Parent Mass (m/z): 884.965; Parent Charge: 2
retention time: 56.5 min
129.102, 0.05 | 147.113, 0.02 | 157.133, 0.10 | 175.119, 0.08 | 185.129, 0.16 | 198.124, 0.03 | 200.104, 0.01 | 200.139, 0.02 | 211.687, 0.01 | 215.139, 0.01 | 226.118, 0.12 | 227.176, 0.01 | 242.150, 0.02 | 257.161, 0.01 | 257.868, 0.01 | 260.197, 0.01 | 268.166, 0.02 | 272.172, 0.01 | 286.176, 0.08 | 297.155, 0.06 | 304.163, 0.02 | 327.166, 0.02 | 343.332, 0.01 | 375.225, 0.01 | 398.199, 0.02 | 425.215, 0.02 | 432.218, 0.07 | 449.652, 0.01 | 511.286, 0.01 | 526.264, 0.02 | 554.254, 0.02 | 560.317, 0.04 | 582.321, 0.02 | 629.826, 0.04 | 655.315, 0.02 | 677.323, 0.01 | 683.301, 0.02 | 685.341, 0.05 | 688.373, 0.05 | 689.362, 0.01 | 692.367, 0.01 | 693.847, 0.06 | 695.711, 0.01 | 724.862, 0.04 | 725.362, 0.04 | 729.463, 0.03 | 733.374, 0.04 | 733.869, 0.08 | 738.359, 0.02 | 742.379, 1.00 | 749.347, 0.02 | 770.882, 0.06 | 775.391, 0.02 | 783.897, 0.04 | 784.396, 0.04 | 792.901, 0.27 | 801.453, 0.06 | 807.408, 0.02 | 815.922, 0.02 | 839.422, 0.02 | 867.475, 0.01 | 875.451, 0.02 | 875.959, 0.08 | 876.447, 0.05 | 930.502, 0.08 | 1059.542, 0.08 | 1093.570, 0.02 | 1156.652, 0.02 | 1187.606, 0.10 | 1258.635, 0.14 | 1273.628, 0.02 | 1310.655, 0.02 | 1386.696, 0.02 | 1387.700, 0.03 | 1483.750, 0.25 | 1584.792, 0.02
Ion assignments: 157.133 [a2+], 175.119 [y1+], 185.129 [b2+], 198.124 [int PQ-CO], 200.104 [int QA], 215.139 [int IT], 226.118 [int PQ], 242.150 [int LQ], 257.161 [int QK], 268.166 [b3-H2O+], 286.176 [b3+], 297.155 [int PQA], 304.163 [y2+], 327.166 [int TPQ], 425.215 [int PQAQ], 432.218 [y3+], 511.286 [b5+], 554.254 [int PQAQE], 560.317 [y4+], 582.321 [b6+], 629.826 [y10++], 683.301 [int PQAQEE], 685.341 [y11-NH3++], 688.373 [y5+], 692.367 [b7-H2O+], 693.847 [y11++], 724.862 [b13-NH3++], 725.362 [b13-NH3++ iso1], 733.374 [b13++], 733.869 [y12-NH3++], 742.379 [y12++], 783.897 [y13-H2O++], 784.396 [y13-NH3++], 792.901 [y13++], 801.453 [y6+], 839.422 [b8+], 875.959 [precursor-H2O++], 876.447 [precursor-NH3++], 930.502 [y7+], 1059.542 [y8+], 1187.606 [y9+], 1258.635 [y10+], 1386.696 [y11+], 1387.700 [y11+ iso1], 1483.750 [y12+], 1584.792 [y13+]
Potential peptides: {"AITPQAQEELQKQER": "99%"}
PTMs: none; Chemical formula: C74H125N23O27; Calculated monoisotopic mass: 1767.9115 Da; Explained intensity: 86%; Cleavages seen: 13 of 14; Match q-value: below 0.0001; Taxon: Homo sapiens; Order not fixed by the main ion series: A1-I2

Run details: The study's record names Homo sapiens and Mus musculus. For digestion, trypsin was used. The instrument was Q Exactive.